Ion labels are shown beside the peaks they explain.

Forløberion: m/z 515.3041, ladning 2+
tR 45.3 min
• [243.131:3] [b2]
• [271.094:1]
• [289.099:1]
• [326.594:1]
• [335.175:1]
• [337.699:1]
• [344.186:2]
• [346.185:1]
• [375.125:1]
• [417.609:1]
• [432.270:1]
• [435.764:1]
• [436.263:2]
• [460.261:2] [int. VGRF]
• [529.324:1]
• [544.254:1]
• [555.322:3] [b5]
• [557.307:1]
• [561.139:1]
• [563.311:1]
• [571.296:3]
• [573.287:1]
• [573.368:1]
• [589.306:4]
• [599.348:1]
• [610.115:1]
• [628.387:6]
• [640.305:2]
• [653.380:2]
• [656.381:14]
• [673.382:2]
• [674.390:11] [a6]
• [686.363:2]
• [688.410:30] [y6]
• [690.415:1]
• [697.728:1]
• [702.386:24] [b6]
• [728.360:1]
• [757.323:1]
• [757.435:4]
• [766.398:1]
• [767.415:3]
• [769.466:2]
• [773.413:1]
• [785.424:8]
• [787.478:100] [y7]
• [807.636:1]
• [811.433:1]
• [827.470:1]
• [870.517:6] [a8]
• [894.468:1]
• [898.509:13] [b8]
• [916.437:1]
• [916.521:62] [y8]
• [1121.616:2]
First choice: IEVGRFPVL
Match probability: 0.99
Competing matches: none
PTMs: none; Calculated mass: 1028.6019 Da; Matched intensity: 74%; Bonds covered: 6 of 8; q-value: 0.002; Source protein: Sulfhydryl oxidase 1 (QSOX1, O00391); Residues: 314-322; Precursor neutral mass: 1028.594 Da

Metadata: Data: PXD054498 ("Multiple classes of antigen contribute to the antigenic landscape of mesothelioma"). Sampled organism(s): Homo sapiens. Conditions of this sample: material: pleural effusion cells; clinical group: epithelioid malignant pleural mesothelioma; extract: HLA class I peptides (W6/32 immunoprecipitation). Was there a digestion step? No, the peptides were measured without protease treatment. The instrument was Bruker Daltonics timsTOF series.